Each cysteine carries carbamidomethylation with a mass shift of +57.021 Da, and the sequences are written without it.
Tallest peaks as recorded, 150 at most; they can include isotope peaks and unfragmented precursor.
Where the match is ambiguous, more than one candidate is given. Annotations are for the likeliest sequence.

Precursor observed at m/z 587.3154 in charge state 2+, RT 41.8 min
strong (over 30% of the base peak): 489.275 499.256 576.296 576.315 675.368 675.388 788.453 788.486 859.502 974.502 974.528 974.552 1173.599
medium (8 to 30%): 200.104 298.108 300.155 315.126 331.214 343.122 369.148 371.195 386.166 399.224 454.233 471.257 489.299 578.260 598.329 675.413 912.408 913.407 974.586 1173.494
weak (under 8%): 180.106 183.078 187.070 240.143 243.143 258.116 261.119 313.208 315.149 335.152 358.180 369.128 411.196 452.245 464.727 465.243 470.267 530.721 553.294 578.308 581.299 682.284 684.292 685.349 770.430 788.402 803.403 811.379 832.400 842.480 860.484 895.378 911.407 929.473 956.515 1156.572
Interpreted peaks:
* 183.08 = b(2)-NH3
* 187.07 = int DA
* 200.10 = b(2)
* 298.11 = b(3)-NH3
* 300.16 = int DAL
* 315.13 = b(3)
* 331.21 = y(3)
* 369.15 = b(4)-NH3
* 386.17 = b(4)
* 399.22 = int DALV
* 471.26 = a(5)
* 489.28 = y(5)
* 499.26 = b(5)
* 576.32 = y(6)
* 578.31 = parent-H2O^2
* 581.30 = b(6)-NH3
* 598.33 = b(6)
* 675.39 = y(7)
* 685.35 = b(7)
* 788.45 = y(8)
* 842.48 = y(9)-NH3
* 859.50 = y(9)
* 956.52 = y(10)-H2O
* 974.53 = y(10)
What it could be:
1. AQDALVSGTGVR	very strong, 99%
PTMs: none
Elemental formula: C48H84N16O18
Share of listed intensity explained: 51%
From protein: Uncharacterized protein (D915_008997, A0A4E0RGI9)
Protein positions: 72-83
Neutral mass: 1172.616 Da

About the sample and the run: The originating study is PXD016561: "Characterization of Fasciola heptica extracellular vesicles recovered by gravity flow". The analysed material came from Fasciola hepatica. Extracellular vesicles from 5 h adult worm excretory-secretory culture, concentrated by gravity flow dialysis (1000 kDa) and 0.2 µm filtered; in-solution trypsin digestion, C18 stage tip, nanoLC-ESI-MS/MS on Orbitrap Fusion, Mascot/Scaffold search. Experimental condition: material: extracellular vesicles from excretory-secretory products; time: adult stage, 5 h culture; extract: gravity flow dialysis isolation. The protein sample was treated with trypsin for digestion.